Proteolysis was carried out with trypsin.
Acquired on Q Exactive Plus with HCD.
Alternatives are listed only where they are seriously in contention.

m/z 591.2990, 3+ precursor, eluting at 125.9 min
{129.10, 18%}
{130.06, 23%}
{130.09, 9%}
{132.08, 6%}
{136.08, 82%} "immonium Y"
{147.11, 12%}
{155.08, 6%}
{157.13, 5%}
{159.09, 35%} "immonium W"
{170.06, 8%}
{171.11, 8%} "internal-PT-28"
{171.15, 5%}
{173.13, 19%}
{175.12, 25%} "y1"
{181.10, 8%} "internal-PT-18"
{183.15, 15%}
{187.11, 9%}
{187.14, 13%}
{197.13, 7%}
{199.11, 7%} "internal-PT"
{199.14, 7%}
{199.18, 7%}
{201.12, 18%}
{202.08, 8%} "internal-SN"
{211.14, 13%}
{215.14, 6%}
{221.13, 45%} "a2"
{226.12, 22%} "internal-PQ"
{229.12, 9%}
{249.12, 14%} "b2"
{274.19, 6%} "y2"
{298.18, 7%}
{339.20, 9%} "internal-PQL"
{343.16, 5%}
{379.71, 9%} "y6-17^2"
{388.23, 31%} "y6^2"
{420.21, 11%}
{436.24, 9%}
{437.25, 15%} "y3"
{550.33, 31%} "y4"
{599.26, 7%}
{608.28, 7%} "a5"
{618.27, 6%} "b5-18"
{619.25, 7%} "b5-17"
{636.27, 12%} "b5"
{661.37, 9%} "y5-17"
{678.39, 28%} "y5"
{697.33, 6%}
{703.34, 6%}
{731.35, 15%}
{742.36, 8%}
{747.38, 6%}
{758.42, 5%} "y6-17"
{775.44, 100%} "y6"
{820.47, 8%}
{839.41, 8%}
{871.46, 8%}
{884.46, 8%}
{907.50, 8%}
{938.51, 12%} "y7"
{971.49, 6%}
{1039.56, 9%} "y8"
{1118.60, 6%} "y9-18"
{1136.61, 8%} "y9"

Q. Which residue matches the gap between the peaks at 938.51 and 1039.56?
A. Peak-to-peak difference 101.05; matches threonine (T), residue mass 101.05.

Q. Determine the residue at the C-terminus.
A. Arginine, symbol R.

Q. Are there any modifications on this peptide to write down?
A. The answer is no.

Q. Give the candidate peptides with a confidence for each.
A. TFSNWPTYPQLYVR, 99%

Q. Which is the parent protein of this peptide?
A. Glutaredoxin-3 (Glrx3, Q9CQM9), residues 297 to 310.

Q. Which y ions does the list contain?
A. y1, y2, y3, y4, y5, y6, y7, y8 and y9.